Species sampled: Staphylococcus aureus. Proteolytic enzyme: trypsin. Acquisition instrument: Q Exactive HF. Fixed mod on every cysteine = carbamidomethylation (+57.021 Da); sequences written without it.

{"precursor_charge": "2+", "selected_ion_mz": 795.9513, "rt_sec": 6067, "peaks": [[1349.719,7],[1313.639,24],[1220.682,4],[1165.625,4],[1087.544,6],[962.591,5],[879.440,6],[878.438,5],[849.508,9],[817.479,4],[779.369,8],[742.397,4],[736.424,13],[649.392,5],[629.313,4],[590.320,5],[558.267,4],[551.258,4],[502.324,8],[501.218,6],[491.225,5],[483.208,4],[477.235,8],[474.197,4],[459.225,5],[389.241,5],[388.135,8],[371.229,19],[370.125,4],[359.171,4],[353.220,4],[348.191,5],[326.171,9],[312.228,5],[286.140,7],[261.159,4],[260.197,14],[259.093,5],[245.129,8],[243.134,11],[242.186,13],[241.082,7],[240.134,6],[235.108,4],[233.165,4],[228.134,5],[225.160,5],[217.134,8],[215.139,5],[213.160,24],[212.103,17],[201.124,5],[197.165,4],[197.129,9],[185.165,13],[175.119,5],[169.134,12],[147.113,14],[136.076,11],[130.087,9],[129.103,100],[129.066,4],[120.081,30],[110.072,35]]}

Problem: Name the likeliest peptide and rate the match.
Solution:
- LKEEEIISFLELK	confident

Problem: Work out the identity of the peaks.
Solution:
147.113 → y(1)
260.197 → y(2)
389.241 → y(3)
502.324 → y(4)
649.392 → y(5)
736.424 → y(6)
849.508 → y(7)
962.591 → y(8)
1220.682 → y(10)
1349.719 → y(11)
242.186 → b(2)
371.229 → b(3)
629.313 → b(5)
742.397 → b(6)
129.103 → y(1)-H2O
130.087 → y(1)-NH3
225.160 → b(2)-NH3
353.220 → b(3)-H2O
348.191 → int. ISF
370.125 → int. EEE-H2O
388.135 → int. EEE
477.235 → int. SFLE
501.218 → int. EEEI
120.081 → imm(F)

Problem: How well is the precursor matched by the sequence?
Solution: Calculation gives m/z 795.9531, hence an error of -2.2 ppm.

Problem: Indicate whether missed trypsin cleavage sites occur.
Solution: After K2; 1 in total.

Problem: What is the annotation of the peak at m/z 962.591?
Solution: m/z 962.591: y(8), the last 8 residues (IISFLELK), charge 1+.